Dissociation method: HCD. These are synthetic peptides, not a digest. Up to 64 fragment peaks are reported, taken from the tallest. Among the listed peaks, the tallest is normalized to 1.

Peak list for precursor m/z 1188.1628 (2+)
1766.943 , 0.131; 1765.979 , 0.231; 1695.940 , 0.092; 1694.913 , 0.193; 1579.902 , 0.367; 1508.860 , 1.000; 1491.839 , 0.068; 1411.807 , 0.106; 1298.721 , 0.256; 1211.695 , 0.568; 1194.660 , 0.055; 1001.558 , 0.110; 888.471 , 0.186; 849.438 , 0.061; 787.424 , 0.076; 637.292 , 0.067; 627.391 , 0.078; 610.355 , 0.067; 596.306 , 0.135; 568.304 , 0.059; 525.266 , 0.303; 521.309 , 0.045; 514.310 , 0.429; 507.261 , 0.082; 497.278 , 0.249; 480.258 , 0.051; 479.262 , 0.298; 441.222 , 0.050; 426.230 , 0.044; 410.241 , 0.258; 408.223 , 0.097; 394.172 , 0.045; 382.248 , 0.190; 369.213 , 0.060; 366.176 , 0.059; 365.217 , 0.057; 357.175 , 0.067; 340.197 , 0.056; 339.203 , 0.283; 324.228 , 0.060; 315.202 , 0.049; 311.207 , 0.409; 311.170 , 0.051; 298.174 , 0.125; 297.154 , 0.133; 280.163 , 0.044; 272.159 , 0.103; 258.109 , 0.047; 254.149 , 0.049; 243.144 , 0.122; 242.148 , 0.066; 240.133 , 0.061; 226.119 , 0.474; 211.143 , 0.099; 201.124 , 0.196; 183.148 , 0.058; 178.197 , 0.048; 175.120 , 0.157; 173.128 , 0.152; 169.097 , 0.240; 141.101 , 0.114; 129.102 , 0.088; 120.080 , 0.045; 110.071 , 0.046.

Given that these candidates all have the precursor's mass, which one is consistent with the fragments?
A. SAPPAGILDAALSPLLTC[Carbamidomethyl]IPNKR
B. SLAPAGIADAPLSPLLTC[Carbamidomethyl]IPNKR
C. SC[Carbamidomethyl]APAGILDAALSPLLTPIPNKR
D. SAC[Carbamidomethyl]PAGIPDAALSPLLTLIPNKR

B fits best.

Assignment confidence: confident, 98%
Fragment matches: 141.10 (AP-CO internal), 169.10 (AP internal), 173.13 (a2), 175.12 (y1), 183.15 (PL-CO internal), 201.12 (b2), 211.14 (PL internal), 226.12 (PAG internal), 240.13 (APA internal), 242.15 (AGI internal), 243.14 (NK internal), 254.15 (b3-H2O), 258.11 (ADA internal), 272.16 (b3), 280.16 (PLS-H2O internal), 297.15 (APAG internal), 298.17 (PLS internal), 324.23 (PLL internal), 339.20 (PAGI internal), 340.20 (PNK internal), 357.18 (GIAD internal), 369.21 (b4), 410.24 (PAGIA internal), 479.26 (b6-H2O), 497.28 (b6), 514.31 (y4), 525.27 (PAGIAD internal), 610.36 (b7), 627.39 (y5), 787.42 (y6), 849.44 (b10-H2O), 888.47 (y7), 1001.56 (y8), 1194.66 (y10-NH3), 1211.70 (y10), 1298.72 (y11), 1411.81 (y12), 1491.84 (y13-NH3), 1508.86 (y13), 1579.90 (y14), 1694.91 (y15), 1765.98 (y16)